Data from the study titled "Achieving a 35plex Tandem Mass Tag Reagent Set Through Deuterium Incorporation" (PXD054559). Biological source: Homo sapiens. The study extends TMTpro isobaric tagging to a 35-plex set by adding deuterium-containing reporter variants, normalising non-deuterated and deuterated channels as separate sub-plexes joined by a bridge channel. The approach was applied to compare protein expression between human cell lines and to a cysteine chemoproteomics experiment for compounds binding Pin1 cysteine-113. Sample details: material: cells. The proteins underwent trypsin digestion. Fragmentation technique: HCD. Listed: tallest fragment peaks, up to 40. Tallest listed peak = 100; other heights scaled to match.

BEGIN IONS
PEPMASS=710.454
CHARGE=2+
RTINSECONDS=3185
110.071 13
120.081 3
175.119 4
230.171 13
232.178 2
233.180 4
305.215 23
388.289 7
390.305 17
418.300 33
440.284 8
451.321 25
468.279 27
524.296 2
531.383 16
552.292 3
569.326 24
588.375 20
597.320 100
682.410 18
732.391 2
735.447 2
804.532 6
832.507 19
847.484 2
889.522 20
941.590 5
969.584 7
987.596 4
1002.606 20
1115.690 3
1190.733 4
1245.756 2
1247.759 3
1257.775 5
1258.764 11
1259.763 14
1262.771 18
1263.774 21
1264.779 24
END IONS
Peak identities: 451.321 is y1; 588.375 is y2; 735.447 is y3; 832.507 is y4; 889.522 is y5; 1002.606 is y6; 418.300 is b1; 531.383 is b2; 969.584 is b6; 390.305 is a1; 941.590 is a6; 110.071 is imm(H); 120.081 is imm(F); 305.215 is intact tag
Hits: {"[TMTpro]-ILGPFHK[TMTpro]": "firm, 99%"}
Calculated monoisotopic mass: 1418.8895 Da | Cleavages seen: 6 of 6 | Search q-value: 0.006 | From protein: Structural maintenance of chromosomes protein 4 (SMC4, Q9NTJ3) | Taxon: Homo sapiens | Order not fixed by the main ion series: none